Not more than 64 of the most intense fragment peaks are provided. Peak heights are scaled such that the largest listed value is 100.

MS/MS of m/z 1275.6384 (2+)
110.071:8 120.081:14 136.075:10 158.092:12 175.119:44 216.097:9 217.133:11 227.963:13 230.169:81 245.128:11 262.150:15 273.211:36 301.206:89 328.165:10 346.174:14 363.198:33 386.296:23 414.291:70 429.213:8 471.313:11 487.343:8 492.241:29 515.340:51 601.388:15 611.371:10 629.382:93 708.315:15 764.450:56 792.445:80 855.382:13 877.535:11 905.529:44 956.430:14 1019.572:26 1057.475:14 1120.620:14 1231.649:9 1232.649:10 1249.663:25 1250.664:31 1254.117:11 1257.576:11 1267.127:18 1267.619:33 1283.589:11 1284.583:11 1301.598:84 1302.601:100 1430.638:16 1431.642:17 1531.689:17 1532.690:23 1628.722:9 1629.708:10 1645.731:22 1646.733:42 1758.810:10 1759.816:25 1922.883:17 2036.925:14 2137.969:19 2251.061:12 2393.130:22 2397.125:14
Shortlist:
* (+229.16)-ALTNYLNTEPFTTFSEETSR, 0.90
Chemical formula: C110[13C]4H173N26[15N]O39
Monoisotopic mass: 2549.2489 Da
Mass error: +5.2 ppm
Explained intensity: 87%
Cleavages seen: 17 of 19
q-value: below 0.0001
Protein match: Uncharacterized protein CG45076 (CG45076, C0HK92)
Organism: Drosophila melanogaster
Measured neutral mass: 2549.262 Da
Order taken from the database: P10-F11, S15-E16
Interpreted peaks: 120.081 [imm(F)], 136.075 [imm(Y)], 158.092 [y1-NH3], 175.119 [y1], 216.097 [int. TN], 217.133 [int. PF-CO], 230.169 [intact tag], 245.128 [int. PF], 262.150 [y2], 273.211 [a1], 301.206 [b1], 346.174 [y3-NH3], 363.198 [y3], 386.296 [a2], 414.291 [b2], 487.343 [a3], 492.241 [y4], 515.340 [b3], 601.388 [a4], 611.371 [b4-H2O], 629.382 [b4], 708.315 [y6], 764.450 [a5], 792.445 [b5], 855.382 [y7], 877.535 [a6], 905.529 [b6], 956.430 [y8], 1019.572 [b7], 1057.475 [y9], 1120.620 [b8], 1231.649 [b9-H2O], 1232.649 [b9-H2O M+1], 1249.663 [b9], 1250.664 [b9 M+1], 1267.127 [parent-NH3++], 1267.619 [parent-NH3++ M+1], 1283.589 [y11-H2O], 1284.583 [y11-NH3], 1301.598 [y11], 1302.601 [y11 M+1], 1430.638 [y12], 1431.642 [y12 M+1], 1531.689 [y13], 1532.690 [y13 M+1], 1645.731 [y14], 1646.733 [y14 M+1], 1758.810 [y15]

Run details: Organism(s): Drosophila melanogaster. Experimental condition: material: embryos; time: 18-24 h after egg laying; extract: anti-HA immunoprecipitation; mixed conditions: BRWD3-HA IP and Oregon-R control IP, 3 replicates each. Enzymatic digestion was performed using trypsin. The peptide ions were fragmented by HCD; the mass spectrometer was Orbitrap Fusion.